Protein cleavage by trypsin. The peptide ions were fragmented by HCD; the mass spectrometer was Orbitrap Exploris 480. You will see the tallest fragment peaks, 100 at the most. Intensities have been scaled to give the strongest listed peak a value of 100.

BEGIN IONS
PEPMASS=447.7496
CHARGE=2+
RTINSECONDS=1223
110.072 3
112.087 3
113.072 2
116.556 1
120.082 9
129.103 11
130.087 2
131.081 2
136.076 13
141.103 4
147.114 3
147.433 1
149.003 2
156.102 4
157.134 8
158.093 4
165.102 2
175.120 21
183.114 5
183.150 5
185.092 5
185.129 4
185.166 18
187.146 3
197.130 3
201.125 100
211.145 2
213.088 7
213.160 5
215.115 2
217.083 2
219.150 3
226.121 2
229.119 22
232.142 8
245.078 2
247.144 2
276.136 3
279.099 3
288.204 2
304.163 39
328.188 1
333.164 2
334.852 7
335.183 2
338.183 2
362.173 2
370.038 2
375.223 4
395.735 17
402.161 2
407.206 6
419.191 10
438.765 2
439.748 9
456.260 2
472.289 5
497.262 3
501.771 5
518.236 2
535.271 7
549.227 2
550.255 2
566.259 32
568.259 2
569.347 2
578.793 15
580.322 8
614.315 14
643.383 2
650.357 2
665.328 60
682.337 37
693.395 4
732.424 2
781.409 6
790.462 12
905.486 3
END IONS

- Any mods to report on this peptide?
  No reportable modification.

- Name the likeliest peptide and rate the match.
  LVFQTMR (prob. 0.95)

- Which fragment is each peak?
  682.34	y5
175.12	y1
185.17	a2
120.08	imm(F)
535.27	y4
781.41	y6
407.21	y3
213.16	b2
158.09	y1-NH3
112.09	imm(R-NH3)
518.24	y4-NH3
333.16	y5-NH3^2+
Looks chimeric with: DIVFDER, 2+, precursor 447.22. Ions: b2 229.12, y2 304.16, b3 328.19, y3 419.19, y4 566.26, y5 665.33